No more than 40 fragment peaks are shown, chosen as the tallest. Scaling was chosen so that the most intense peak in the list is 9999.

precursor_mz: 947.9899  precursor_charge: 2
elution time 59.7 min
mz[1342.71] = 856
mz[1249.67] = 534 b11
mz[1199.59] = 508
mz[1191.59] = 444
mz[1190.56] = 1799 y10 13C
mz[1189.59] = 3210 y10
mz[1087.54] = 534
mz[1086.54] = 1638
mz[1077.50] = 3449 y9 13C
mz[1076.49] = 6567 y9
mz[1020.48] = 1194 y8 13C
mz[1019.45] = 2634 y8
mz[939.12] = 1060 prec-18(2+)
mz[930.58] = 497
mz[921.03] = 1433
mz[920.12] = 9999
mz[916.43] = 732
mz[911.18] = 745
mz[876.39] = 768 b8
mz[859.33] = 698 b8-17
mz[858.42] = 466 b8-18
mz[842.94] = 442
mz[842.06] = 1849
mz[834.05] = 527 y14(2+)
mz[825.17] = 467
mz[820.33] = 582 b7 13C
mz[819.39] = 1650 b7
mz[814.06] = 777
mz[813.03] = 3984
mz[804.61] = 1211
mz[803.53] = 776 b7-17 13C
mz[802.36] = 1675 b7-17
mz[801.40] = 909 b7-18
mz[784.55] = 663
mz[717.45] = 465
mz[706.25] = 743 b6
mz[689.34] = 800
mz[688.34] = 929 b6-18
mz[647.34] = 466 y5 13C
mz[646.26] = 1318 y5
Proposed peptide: DIYNSILGPYLGDIWR
Posterior probability: 0.90
Runners-up: none
Modifications: none | Molecular formula: C89H131N21O25 | Theoretical neutral mass: 1893.9625 Da | Mass error: +1.4 ppm | Explained intensity: 53% | Precursor neutral mass: 1893.965 Da | Order not fixed by the main ion series: D1-I2, Y3-I6, P9-L11, G12-R16

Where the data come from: Which instrument and fragmentation? Orbitrap Fusion ETD and CID. Fragments were measured at unit resolution, so match them within 0.5 m/z. Sample: chemically synthesised peptides.